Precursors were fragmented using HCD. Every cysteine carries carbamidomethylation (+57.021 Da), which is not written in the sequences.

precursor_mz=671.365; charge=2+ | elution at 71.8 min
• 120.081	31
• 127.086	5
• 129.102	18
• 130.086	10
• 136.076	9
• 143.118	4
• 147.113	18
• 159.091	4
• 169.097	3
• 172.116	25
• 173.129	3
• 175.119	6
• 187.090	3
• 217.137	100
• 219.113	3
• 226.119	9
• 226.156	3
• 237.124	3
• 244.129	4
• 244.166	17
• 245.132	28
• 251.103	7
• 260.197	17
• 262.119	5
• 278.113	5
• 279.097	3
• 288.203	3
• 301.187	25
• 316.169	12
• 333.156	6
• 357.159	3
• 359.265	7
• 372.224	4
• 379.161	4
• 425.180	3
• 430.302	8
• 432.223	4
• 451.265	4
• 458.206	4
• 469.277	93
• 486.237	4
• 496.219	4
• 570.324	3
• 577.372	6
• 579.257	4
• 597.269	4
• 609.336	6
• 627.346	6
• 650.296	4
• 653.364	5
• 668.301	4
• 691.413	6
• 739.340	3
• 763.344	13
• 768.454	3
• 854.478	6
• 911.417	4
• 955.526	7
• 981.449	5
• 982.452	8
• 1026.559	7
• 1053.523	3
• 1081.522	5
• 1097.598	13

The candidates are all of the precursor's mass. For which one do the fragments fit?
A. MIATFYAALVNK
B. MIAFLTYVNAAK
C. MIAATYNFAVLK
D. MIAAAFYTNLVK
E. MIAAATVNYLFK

C

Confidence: confident
Marked peaks: 120.08 = F immonium, 129.10 = y1-H2O, 130.09 = y1-NH3, 136.08 = Y immonium, 147.11 = y1, 217.14 = a2, 219.11 = internal FA, 226.12 = internal AAT-H2O, 244.13 = internal AAT, 245.13 = b2, 260.20 = y2, 262.12 = internal NF, 278.11 = internal YN, 316.17 = b3, 333.16 = internal NFA, 359.27 = y3, 379.16 = internal TYN, 425.18 = internal YNF, 430.30 = y4, 432.22 = internal NFAV, 496.22 = internal YNFA, 577.37 = y5, 691.41 = y6, 854.48 = y7, 955.53 = y8, 1026.56 = y9, 1097.60 = y10